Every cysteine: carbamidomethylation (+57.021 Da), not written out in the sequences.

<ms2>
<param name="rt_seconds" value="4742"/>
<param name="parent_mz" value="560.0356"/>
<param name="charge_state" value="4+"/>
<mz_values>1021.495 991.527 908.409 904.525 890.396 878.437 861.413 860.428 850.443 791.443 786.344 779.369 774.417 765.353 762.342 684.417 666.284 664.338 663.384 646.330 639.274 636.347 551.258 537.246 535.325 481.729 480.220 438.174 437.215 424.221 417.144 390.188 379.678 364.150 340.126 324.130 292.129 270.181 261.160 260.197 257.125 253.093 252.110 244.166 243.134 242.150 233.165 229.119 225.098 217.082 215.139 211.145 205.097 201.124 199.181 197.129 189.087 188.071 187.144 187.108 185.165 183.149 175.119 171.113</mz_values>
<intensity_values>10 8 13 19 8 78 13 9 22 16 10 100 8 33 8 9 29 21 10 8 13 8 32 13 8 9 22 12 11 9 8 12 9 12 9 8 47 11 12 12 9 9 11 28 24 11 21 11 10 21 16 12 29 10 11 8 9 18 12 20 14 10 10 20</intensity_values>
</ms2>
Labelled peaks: 244.166 y2 +PK | 535.325 y4 +YK | 663.384 y5 +Q | 791.443 y6 +Q | 904.525 y7 +I | 171.113 b2 +GL | 639.274 b6 | 786.344 b7 +F | 774.417 y6-NH3 | 779.369 b14-NH3²⁺ | 340.126 int. SHD | 364.150 int. SEF
Match: GLSHDEFASEFIIQQYKPK, 0.90
Mods: none
Theoretical neutral mass: 2236.1164 Da
Backbone bonds with an ion: 8 of 18
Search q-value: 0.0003
Observed mass: 2236.113 Da

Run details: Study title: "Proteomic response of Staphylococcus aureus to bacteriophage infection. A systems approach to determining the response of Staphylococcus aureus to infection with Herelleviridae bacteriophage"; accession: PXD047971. Source organism: Staphylococcus aureus. Cells were lysed with lysostaphin and deoxycholate, reduced with TCEP, alkylated with chloroacetamide, precipitated with chloroform-methanol, digested with trypsin and desalted on C18. Analysis was by nanoLC reversed-phase C18 on a Q Exactive HF-X with nano-ESI. Sample details: strain: SA191REV (sequence type 239); material: cells; medium: LB. Proteins were cut into peptides with trypsin.